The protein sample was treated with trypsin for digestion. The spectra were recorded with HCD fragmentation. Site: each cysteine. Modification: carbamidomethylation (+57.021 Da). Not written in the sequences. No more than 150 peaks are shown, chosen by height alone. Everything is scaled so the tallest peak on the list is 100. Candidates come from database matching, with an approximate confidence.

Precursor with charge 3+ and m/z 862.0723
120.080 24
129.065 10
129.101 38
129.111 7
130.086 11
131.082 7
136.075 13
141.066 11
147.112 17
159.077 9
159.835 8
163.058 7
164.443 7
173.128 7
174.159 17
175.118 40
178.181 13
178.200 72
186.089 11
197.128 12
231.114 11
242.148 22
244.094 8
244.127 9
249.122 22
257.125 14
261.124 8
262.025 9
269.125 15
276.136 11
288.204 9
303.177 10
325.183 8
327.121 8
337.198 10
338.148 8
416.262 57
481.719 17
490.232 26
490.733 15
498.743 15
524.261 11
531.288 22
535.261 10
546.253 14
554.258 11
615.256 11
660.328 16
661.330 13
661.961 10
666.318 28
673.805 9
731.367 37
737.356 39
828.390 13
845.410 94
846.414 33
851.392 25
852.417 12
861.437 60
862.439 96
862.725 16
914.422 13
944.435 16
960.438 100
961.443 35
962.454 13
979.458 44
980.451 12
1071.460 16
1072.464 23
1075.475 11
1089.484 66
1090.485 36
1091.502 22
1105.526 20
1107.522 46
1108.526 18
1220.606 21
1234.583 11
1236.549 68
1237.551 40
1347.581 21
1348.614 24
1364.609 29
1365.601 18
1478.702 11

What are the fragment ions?
y1 +R: 175.12
y2 +Q: 303.18
y3 +L: 416.26
y4 +D: 531.29
y5 +E: 660.33
y6 +A: 731.37
y7 +N: 845.41
y8 +N(+0.98): 960.44
y9 +E: 1089.48
y10 +F: 1236.55
y11 +Q: 1364.61
b2 +GT: 159.08
b6: 666.32
b7 +A: 737.36
b8 +N: 851.39
b9 +Q: 979.46
b9++: 490.23
b10 +Q: 1107.52
b10++: 554.26
b11 +L: 1220.61
y7-NH3: 828.39
y9-H2O: 1071.46
y9-NH3: 1072.46
y11-NH3: 1347.58
y11-H2O++: 673.81
b2-H2O: 141.07
b3-H2O: 269.13
b9-NH3++: 481.72
b13-NH3: 1478.70
a2: 131.08
internal QL: 242.15
internal QQ: 257.13
internal QF: 276.14
internal HEA: 338.15
Imm-F: 120.08
b9++ iso1: 490.73
y5 iso1: 661.33
y7 iso1: 846.41
y8 iso1: 961.44
y8 iso2: 962.45
y9 iso1: 1090.49
b10 iso1: 1108.53
y10 iso1: 1237.55
y11 iso1: 1365.60

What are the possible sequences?
GTQLHEANQQLQFEN(+0.98)NAEDLQR, probability 0.95

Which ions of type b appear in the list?
b2, b6, b7, b8, b9, b10 and b11.